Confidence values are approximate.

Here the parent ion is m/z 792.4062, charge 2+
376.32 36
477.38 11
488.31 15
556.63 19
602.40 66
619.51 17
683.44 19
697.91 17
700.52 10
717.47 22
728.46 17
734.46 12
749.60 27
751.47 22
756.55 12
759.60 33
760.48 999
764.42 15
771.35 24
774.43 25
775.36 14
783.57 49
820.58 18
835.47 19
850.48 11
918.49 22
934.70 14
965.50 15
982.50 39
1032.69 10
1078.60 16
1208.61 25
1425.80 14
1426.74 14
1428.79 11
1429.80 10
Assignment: [TMT6plex]-EEM[Oxidation]EAFPEK[TMT6plex] (90%)
Calculated monoisotopic mass: 1582.7955 Da | Matched intensity: 15% | Source protein: Proteasome assembly chaperone 4 (PSMG4, Q5JS54) | Species: Homo sapiens | Neutral mass: 1582.798 Da | Residues the ladder does not order: E1-E4, P7-E8
Annotation:
376.32  y1
602.40  y3
749.60  y4
764.42  b4
783.57  prec-H2O^2
835.47  b5
982.50  b6

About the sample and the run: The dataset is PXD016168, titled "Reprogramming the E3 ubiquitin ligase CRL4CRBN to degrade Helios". Sample organism: Homo sapiens. Sample conditions: run type: fraction series; strain: Jurkat; material: cells; health: T-cell acute lymphoblastic leukemia cell line; time: 4 hours; tmt channels: vehicle (DMSO) x3, ALV1 1 µM, ALV2 1 µM; fraction: 11. The proteins were cleaved with trypsin. Instrument: Orbitrap Fusion Lumos (fragmentation by CID). Expect fragment mass errors of up to 0.5 m/z.